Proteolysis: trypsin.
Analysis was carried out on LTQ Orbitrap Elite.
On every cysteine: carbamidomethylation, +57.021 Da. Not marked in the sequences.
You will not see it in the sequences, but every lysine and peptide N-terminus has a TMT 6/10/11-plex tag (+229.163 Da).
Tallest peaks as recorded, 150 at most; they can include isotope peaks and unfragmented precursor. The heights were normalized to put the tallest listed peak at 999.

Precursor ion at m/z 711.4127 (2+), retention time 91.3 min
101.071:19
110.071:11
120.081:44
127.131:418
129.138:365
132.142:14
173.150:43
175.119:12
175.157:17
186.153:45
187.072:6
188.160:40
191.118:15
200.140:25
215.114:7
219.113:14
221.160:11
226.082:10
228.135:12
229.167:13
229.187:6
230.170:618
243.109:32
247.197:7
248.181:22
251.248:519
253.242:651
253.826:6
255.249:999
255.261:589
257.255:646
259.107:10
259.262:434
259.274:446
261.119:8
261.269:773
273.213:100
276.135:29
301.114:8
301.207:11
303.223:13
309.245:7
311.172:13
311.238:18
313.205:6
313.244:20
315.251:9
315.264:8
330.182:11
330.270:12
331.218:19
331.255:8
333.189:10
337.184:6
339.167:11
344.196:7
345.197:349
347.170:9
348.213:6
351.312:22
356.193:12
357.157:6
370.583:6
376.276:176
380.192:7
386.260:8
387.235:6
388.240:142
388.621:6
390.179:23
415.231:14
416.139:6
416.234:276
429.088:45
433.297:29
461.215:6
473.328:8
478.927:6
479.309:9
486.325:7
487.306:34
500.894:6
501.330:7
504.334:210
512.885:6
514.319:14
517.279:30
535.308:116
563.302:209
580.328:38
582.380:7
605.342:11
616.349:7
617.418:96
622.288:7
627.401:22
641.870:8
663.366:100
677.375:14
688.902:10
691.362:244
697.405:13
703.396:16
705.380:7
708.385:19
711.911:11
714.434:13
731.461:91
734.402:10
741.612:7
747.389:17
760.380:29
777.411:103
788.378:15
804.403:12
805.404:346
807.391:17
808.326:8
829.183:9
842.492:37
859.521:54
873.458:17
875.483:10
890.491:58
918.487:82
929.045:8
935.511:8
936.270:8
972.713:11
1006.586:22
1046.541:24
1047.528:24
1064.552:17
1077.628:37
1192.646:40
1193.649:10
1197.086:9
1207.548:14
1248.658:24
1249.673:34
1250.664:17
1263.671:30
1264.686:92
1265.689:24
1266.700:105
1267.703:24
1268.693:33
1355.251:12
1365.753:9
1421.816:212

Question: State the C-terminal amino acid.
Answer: K, lysine.

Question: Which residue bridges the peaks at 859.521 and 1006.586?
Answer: Spacing 147.065 -> phenylalanine (F), residue mass 147.068.

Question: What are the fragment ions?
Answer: 376.28 y1 +K | 504.33 y2 +Q | 617.42 y3 +I | 731.46 y4 +N | 859.52 y5 +Q | 1006.59 y6 +F | 1077.63 y7 +A | 345.20 b1 +D | 416.23 b2 +A | 563.30 b3 +F | 691.36 b4 +Q | 805.40 b5 +N | 918.49 b6 +I | 1046.54 b7 +Q | 486.33 y2-H2O | 487.31 y2-NH3 | 714.43 y4-NH3 | 842.49 y5-NH3 | 788.38 b5-NH3 | 388.24 a2 | 535.31 a3 | 663.37 a4 | 777.41 a5 | 890.49 a6 | 1421.82 precursor | 347.17 internal AFQ | 356.19 internal QNI | 390.18 internal FQN | 461.22 internal AFQN | 101.07 imm(Q) | 120.08 imm(F) | 230.17 cleaved tag | 127.13 reporter | 129.14 reporter

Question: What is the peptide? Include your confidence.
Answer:
  DAFQNIQK - 0.99

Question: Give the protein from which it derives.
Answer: glycogenin glucosyltransferase (A0A3Q2D9U7), residues 448 to 455.

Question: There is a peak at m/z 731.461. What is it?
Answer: Ion y4 is the peak at m/z 731.461: the last 4 residues (NIQK), charge 1+.

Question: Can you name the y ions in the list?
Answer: y1, y2, y3, y4, y5, y6 and y7.